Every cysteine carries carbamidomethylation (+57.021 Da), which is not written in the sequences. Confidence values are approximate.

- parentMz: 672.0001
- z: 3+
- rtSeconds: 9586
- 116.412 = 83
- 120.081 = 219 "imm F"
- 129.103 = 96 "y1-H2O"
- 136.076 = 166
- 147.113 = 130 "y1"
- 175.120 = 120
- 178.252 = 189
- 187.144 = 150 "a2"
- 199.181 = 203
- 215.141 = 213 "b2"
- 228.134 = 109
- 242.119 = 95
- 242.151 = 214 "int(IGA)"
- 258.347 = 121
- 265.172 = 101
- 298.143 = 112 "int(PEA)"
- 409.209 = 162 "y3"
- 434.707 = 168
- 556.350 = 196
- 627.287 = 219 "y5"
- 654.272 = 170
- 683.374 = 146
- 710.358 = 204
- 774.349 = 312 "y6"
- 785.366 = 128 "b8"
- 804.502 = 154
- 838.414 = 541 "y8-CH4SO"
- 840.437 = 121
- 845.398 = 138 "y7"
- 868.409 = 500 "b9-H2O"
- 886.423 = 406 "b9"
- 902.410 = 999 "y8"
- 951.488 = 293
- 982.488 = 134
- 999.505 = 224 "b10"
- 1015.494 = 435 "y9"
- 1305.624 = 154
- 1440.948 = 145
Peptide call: LTGTDPEATIIGAFAM(+15.99)FDK - 99%
Formula: C90H140N20O30S
Calculated mass: 2012.9765 Da
Mass error: +1.0 ppm
Backbone bonds with an ion: 10 of 18
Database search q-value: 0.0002
Protein's organism: Caenorhabditis elegans
Observed mass: 2012.978 Da

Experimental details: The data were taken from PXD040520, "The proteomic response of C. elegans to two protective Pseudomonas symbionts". Sample: Caenorhabditis elegans. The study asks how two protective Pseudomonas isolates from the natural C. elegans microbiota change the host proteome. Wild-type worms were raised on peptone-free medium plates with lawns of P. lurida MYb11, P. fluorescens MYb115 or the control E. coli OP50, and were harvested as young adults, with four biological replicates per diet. Sample conditions: material: whole body; genotype: wild type; treatment: Pseudomonas lurida MYb11; time: 12 h post L4 (young adult); medium: peptone-free medium plates. Enzymatic digestion was performed using trypsin. For these measurements the instrument was Orbitrap Fusion Lumos and fragmentation was done by HCD.